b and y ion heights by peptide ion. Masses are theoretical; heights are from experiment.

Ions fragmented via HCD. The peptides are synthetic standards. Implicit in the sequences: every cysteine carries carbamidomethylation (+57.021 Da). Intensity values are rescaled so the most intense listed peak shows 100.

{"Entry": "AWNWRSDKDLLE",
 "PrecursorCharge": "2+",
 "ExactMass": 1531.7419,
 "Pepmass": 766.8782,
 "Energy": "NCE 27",
 "peakList": [
  {"mz": 148.06, "intensity": 11, "label": "y1"},
  {"mz": 258.12, "intensity": 47, "label": "b2"},
  {"mz": 261.14, "intensity": 39, "label": "y2"},
  {"mz": 372.17, "intensity": 15, "label": "b3"},
  {"mz": 580.27, "intensity": 58, "label": "b9++"},
  {"mz": 636.81, "intensity": 86, "label": "b10++"},
  {"mz": 638.32, "intensity": 7, "label": "y10++"},
  {"mz": 693.35, "intensity": 100, "label": "b11++"},
  {"mz": 714.35, "intensity": 15, "label": "b5"},
  {"mz": 916.41, "intensity": 21, "label": "b7"},
  {"mz": 975.51, "intensity": 9, "label": "y8"},
  {"mz": 1044.50, "intensity": 23, "label": "b8"},
  {"mz": 1159.53, "intensity": 36, "label": "b9"},
  {"mz": 1272.61, "intensity": 22, "label": "b10"},
  {"mz": 1275.63, "intensity": 12, "label": "y10"}
]}

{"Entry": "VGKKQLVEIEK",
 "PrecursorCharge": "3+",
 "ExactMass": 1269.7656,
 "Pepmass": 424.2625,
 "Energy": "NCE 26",
 "peakList": [
  {"mz": 147.11, "intensity": 11, "label": "y1"},
  {"mz": 276.16, "intensity": 7, "label": "y2"},
  {"mz": 327.72, "intensity": 7, "label": "b6++"},
  {"mz": 377.25, "intensity": 11, "label": "b7++"},
  {"mz": 389.24, "intensity": 7, "label": "y3"},
  {"mz": 441.77, "intensity": 7, "label": "b8++"},
  {"mz": 493.80, "intensity": 7, "label": "y8++"},
  {"mz": 498.32, "intensity": 7, "label": "b9++"},
  {"mz": 518.28, "intensity": 25, "label": "y4"},
  {"mz": 557.85, "intensity": 7, "label": "y9++"},
  {"mz": 562.84, "intensity": 7, "label": "b10++"},
  {"mz": 586.36, "intensity": 100, "label": "y10++"},
  {"mz": 617.35, "intensity": 11, "label": "y5"},
  {"mz": 654.43, "intensity": 11, "label": "b6"},
  {"mz": 730.43, "intensity": 4, "label": "y6"}
]}

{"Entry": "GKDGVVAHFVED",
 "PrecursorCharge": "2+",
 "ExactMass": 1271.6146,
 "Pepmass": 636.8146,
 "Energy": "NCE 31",
 "peakList": [
  {"mz": 134.04, "intensity": 10, "label": "y1"},
  {"mz": 186.12, "intensity": 99, "label": "b2"},
  {"mz": 263.09, "intensity": 37, "label": "y2"},
  {"mz": 301.15, "intensity": 43, "label": "b3"},
  {"mz": 358.17, "intensity": 11, "label": "b4"},
  {"mz": 362.16, "intensity": 12, "label": "y3"},
  {"mz": 382.71, "intensity": 62, "label": "b8++"},
  {"mz": 456.24, "intensity": 100, "label": "b9++"},
  {"mz": 457.24, "intensity": 27, "label": "b5"},
  {"mz": 458.23, "intensity": 4, "label": "y8++"},
  {"mz": 505.77, "intensity": 42, "label": "b10++"},
  {"mz": 509.22, "intensity": 9, "label": "y4"},
  {"mz": 556.31, "intensity": 30, "label": "b6"},
  {"mz": 570.30, "intensity": 70, "label": "b11++"},
  {"mz": 608.30, "intensity": 13, "label": "y11++"},
  {"mz": 627.35, "intensity": 22, "label": "b7"},
  {"mz": 646.28, "intensity": 39, "label": "y5"},
  {"mz": 717.32, "intensity": 37, "label": "y6"},
  {"mz": 764.40, "intensity": 52, "label": "b8"},
  {"mz": 816.39, "intensity": 44, "label": "y7"},
  {"mz": 911.47, "intensity": 38, "label": "b9"},
  {"mz": 915.46, "intensity": 8, "label": "y8"},
  {"mz": 972.48, "intensity": 29, "label": "y9"},
  {"mz": 1010.54, "intensity": 42, "label": "b10"},
  {"mz": 1087.51, "intensity": 65, "label": "y10"}
]}

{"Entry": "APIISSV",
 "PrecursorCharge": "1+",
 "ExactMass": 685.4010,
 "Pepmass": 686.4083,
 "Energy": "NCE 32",
 "peakList": [
  {"mz": 169.10, "intensity": 40, "label": "b2"},
  {"mz": 205.12, "intensity": 15, "label": "y2"},
  {"mz": 282.18, "intensity": 100, "label": "b3"},
  {"mz": 292.15, "intensity": 6, "label": "y3"},
  {"mz": 395.27, "intensity": 36, "label": "b4"},
  {"mz": 405.23, "intensity": 7, "label": "y4"},
  {"mz": 482.30, "intensity": 15, "label": "b5"},
  {"mz": 569.33, "intensity": 3, "label": "b6"},
  {"mz": 615.37, "intensity": 6, "label": "y6"}
]}

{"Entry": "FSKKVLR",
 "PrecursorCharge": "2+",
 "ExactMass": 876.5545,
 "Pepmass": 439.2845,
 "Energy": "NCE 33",
 "peakList": [
  {"mz": 175.12, "intensity": 71, "label": "y1"},
  {"mz": 235.11, "intensity": 8, "label": "b2"},
  {"mz": 288.20, "intensity": 12, "label": "y2"},
  {"mz": 322.23, "intensity": 20, "label": "y5++"},
  {"mz": 365.75, "intensity": 52, "label": "y6++"},
  {"mz": 387.27, "intensity": 43, "label": "y3"},
  {"mz": 515.37, "intensity": 100, "label": "y4"},
  {"mz": 590.37, "intensity": 4, "label": "b5"},
  {"mz": 643.46, "intensity": 40, "label": "y5"},
  {"mz": 730.49, "intensity": 42, "label": "y6"}
]}